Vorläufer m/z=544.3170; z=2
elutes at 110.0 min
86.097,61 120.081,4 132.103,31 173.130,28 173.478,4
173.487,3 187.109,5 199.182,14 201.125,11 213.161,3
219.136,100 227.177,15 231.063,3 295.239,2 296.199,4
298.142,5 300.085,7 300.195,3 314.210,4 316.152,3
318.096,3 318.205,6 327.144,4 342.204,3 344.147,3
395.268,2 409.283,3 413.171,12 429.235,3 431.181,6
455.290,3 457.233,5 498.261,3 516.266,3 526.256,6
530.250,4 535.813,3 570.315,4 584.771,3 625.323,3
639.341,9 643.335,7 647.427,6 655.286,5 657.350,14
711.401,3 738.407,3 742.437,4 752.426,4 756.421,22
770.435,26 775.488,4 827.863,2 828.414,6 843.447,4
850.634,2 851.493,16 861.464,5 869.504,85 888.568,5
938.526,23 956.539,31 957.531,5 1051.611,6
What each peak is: 219.136 (y2) | 869.504 (b8) | 86.097 (immonium L/I) | 956.539 (b9) | 132.103 (y1) | 770.435 (b7) | 938.526 (b9-H2O) | 851.493 (b8-H2O) | 227.177 (b2) | 199.182 (a2) | 657.350 (b6) | 201.125 (y2-H2O) | 639.341 (b6-H2O) | 300.085 (internal DDS-H2O) | 318.205 (y3) | 431.181 (internal LDDS) | 861.464 (y8) | 457.233 (internal LLDD) | 187.109 (internal VS) | 298.142 (internal DSL-H2O) | 742.437 (a7) | 752.426 (b7-H2O) | 843.447 (y8-H2O) | 570.315 (b5) | 455.290 (b4) | 300.195 (y3-H2O) | 316.152 (internal DSL) | 318.096 (internal DDS) | 231.063 (internal DD) | 344.147 (internal LDD) | 342.204 (internal LLD) | 213.161 (internal LV)
Candidates, best first:
- LLLDDSLVSI [very high, 99%]
Modified residues: none | Calculated monoisotopic mass: 1086.6172 Da | Explained intensity: 75% | Protein match: Peroxiredoxin-5, mitochondrial (PRDX5, P30044) | Measured neutral mass: 1086.619 Da

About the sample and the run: Derived from Homo sapiens. Recorded for this sample: run type: fraction series; strain: SK-N-MC expressing HLA-A*02:01; material: cells; health: Ewing sarcoma; treatment: untreated; extract: HLA class I peptides (bb7.2 immunoprecipitation); fraction: 8. The analysis was done without digesting the sample with a protease. Instrument | Orbitrap Fusion.